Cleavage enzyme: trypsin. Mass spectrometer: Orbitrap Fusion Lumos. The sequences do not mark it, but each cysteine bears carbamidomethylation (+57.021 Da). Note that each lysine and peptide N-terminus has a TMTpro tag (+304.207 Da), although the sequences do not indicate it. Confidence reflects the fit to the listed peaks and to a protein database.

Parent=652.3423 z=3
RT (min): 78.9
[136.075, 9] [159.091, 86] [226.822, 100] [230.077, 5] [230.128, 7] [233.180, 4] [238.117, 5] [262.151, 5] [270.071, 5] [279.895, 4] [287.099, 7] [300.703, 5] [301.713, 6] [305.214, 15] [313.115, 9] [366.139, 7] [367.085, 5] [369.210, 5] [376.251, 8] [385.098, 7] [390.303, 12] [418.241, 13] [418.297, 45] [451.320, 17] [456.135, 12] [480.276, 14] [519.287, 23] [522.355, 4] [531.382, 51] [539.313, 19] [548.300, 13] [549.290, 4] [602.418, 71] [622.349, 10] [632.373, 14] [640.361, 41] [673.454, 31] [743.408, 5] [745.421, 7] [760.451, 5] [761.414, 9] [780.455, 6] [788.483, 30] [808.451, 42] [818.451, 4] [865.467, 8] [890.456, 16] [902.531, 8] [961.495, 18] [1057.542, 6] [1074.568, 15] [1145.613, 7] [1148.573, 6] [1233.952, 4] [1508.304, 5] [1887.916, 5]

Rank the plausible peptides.
AYTPAWAEQ(+0.98)ITGVSR
Assignment confidence: very high, 99%
Competing matches: none found

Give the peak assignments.
136.08 immonium Y
159.09 immonium W
262.15 y(2)
305.21 cleaved tag
376.25 b(1)
418.24 y(4)
519.29 y(5)
539.31 b(2)
622.35 b(3)-18
632.37 y(6)
640.36 b(3)
743.41 y(7)-18
761.41 y(7)
780.46 a(5)
808.45 b(5)
890.46 y(8)
961.50 y(9)

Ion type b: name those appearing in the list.
b1, b2, b3 and b5.

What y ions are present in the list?
y2, y4, y5, y6, y7, y8 and y9.

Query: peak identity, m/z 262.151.
m/z 262.151 is identified as y(2), representing the last 2 residues (SR), charge 1+.

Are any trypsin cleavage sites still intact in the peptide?
Missed cleavages: none.